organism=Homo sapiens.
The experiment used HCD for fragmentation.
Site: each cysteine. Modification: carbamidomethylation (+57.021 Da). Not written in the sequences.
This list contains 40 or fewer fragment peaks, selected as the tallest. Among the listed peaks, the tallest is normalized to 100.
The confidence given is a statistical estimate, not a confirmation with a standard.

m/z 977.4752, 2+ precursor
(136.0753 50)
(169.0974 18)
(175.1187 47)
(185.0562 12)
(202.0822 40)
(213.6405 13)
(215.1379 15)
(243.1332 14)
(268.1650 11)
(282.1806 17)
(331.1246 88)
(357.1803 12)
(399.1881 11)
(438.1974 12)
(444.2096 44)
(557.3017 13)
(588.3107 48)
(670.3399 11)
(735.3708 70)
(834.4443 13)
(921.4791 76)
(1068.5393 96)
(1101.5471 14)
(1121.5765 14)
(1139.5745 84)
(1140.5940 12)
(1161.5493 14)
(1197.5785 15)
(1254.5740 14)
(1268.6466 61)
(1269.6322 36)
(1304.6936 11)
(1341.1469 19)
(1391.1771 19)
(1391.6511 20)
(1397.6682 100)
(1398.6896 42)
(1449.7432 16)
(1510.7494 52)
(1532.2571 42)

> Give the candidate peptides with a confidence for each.
#1 SNELLEEAFSVFGQVER, probability 90%

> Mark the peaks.
- y12, 1397.6682
- y9, 1068.5393
- b3, 331.1246
- y10, 1139.5745
- y8, 921.4791
- y6, 735.3708
- y13, 1510.7494
- y5, 588.3107
- y1, 175.1187
- b4, 444.2096
- b2, 202.0822
- int(EL-CO), 215.1379
- int(EL), 243.1332
- y10-H2O, 1121.5765
- y7, 834.4443
- b2-NH3, 185.0562

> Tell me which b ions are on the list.
b2, b3 and b4.

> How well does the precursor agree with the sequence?
We calculate m/z 977.4813, so the error is -6.2 ppm.

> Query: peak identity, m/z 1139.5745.
At m/z 1139.5745 the ion is y10, which denotes the last 10 residues (AFSVFGQVER), charge 1+.

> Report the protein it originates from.
Non-POU domain-containing octamer-binding protein (NONO, Q15233), residues 160 to 176.